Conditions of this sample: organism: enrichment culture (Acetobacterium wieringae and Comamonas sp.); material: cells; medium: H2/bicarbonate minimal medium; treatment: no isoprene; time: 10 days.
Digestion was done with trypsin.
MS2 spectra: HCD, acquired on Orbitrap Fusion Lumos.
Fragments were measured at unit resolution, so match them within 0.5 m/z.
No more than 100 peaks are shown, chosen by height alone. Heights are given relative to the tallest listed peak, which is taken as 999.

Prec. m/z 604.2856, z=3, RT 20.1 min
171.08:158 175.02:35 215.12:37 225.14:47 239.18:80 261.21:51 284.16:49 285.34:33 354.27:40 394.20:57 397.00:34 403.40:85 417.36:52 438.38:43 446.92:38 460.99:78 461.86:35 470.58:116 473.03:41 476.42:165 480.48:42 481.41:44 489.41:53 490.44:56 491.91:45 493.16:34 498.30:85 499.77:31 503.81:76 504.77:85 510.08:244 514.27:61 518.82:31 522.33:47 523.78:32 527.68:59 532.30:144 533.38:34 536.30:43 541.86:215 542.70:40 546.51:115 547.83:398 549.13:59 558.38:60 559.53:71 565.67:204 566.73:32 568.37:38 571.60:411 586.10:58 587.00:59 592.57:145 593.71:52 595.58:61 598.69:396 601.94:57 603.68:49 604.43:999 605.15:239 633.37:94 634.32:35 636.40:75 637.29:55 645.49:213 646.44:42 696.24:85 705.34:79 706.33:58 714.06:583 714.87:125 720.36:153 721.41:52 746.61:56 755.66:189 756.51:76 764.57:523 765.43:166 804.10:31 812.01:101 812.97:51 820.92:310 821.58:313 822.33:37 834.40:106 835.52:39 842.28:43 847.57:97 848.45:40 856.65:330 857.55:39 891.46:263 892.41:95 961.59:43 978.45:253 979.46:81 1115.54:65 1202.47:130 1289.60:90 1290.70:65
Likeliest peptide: VALTHSSHSGNSTNNER (99%)
Molecular formula: C71H115N27O29
Calculated mass: 1809.8354 Da
Matched intensity: 55%
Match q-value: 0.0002
Precursor neutral mass: 1809.835 Da
Order not shown by the fragments: N14-E16
Assignments: 171.08 is b(2), 175.02 is y(1), 284.16 is b(3), 417.36 is b(8)++, 460.99 is b(9)++, 476.42 is y(13)+++, 489.41 is b(10)++, 510.08 is y(14)+++, 514.27 is y(4)-H2O, 522.33 is b(5), 532.30 is y(4), 533.38 is y(4) iso1, 546.51 is b(11)++ or b(16)+++, 547.83 is y(15)+++, 558.38 is y(10)++, 571.60 is y(16)+++, 598.69 is prec-H2O+++, 601.94 is y(11)++, 633.37 is y(5), 634.32 is y(5) iso1, 636.40 is y(12)-H2O++, 645.49 is y(12)++, 696.24 is b(7), 714.06 is y(13)++, 720.36 is y(6), 721.41 is y(6) iso1, 764.57 is y(14)++, 812.01 is y(15)-H2O++, 820.92 is y(15)++, 834.40 is y(7), 835.52 is y(7) iso1, 847.57 is y(16)-H2O++, 856.65 is y(16)++, 891.46 is y(8), 892.41 is y(8) iso1, 978.45 is y(9), 979.46 is y(9) iso1, 1115.54 is y(10), 1202.47 is y(11), 1289.60 is y(12), 1290.70 is y(12) iso1